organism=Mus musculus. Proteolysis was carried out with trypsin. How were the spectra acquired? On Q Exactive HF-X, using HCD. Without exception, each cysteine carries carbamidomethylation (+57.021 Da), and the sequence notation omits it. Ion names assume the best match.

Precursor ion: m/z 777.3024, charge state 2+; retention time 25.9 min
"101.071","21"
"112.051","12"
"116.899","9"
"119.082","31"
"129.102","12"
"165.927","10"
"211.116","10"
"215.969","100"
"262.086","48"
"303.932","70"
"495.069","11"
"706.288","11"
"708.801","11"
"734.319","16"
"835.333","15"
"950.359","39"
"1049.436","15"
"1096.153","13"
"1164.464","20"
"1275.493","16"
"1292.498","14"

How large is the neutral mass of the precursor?
The neutral mass is 1552.590 Da, from (m/z − 1.00728) × 2.

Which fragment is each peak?
101.071 -> Q immonium, 262.086 -> b2, 706.288 -> y5, 835.333 -> y6, 950.359 -> y7, 1049.436 -> y8, 1164.464 -> y9, 1275.493 -> y10-NH3, 1292.498 -> y10

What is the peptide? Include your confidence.
TCQDVDECQQDR
How sure: 0.99

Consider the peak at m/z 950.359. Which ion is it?
Identity of m/z 950.359: y7 - the last 7 residues (DECQQDR), charge 1+.

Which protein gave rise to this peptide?
Growth arrest-specific protein 6 (Gas6, Q61592), residues 232 to 243.

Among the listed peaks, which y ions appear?
y5, y6, y7, y8, y9 and y10.